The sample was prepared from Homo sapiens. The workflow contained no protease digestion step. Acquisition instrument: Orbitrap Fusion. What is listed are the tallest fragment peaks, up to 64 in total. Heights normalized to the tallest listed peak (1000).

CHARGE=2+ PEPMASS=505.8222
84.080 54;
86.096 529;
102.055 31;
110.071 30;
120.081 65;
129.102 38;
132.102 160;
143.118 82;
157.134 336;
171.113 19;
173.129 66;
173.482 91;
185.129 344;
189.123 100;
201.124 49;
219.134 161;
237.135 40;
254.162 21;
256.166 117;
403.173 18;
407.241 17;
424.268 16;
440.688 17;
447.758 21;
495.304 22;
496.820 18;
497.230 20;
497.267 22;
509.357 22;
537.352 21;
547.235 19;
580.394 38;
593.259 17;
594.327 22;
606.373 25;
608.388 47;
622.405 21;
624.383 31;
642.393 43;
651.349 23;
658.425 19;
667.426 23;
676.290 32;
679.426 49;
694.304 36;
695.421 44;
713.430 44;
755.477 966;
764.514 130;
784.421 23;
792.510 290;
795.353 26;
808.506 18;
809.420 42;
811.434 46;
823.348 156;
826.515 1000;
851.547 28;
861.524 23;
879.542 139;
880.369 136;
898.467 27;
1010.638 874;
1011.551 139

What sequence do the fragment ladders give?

Given a precursor m/z of 505.8222 and a charge of 2+, the neutral mass equals 1009.630 Da.

Here is the y series, read from the C-terminus and starting from water plus a proton (19.018):
y1 132.102: +113.084 = L/I
y2 219.134: +87.032 = S
y 658.425: +439.291 = a stretch that the mass alone does not identify
y 755.477: +97.052 = P
y 826.515: +71.038 = A
Last y ion to whole peptide (MH+): 184.12 = a mass that would fit A + L/I

b series (read from the N-terminus; start 1.007, a proton):
b2 185.129: +184.122 = a mass that would fit A + L/I
b3 256.166: +71.037 = A
b 622.405: +366.239 = a stretch that the mass alone does not identify
b 679.426: +57.021 = G
b 792.510: +113.084 = L/I
b 879.542: +87.032 = S
From the last b ion to the whole peptide (MH+, less water): 113.08 = L/I

Given the precursor mass, the b ion at 622.405 and the y ion at 658.425 break bonds that are 269.19 apart: a mass that would fit L/I + R

These steps get as far as [184.122]AP[269.19]GLSL, leaving the gaps open. Leu and Ile weigh the same, so both are written L.

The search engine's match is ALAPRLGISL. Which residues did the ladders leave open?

- AL: calculated 184.121, observed 184.122
- RL: calculated 269.185, observed 269.19
Calculated mass 1009.628 Da; observed 1009.630 Da.

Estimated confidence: secure
Identified fragments:
ion	m/z
y1+	132.102
y2+	219.134
y6+	658.425
y7+	755.477
y8+	826.515
b2+	185.129
b3+	256.166
b6+	622.405
b7+	679.426
b8+	792.510
b9+	879.542
y2-H2O+	201.124
y8-H2O+	808.506
b9-H2O+	861.524
a2+	157.134
a8+	764.514
a9+	851.547
parent-H2O++	496.820
parent+	1010.638
internal LG-CO	143.118
internal LG	171.113
internal PR	254.162
internal PRLG	424.268
internal PRLGI	537.352
internal PRLGIS	624.383
imm(L/I)	86.096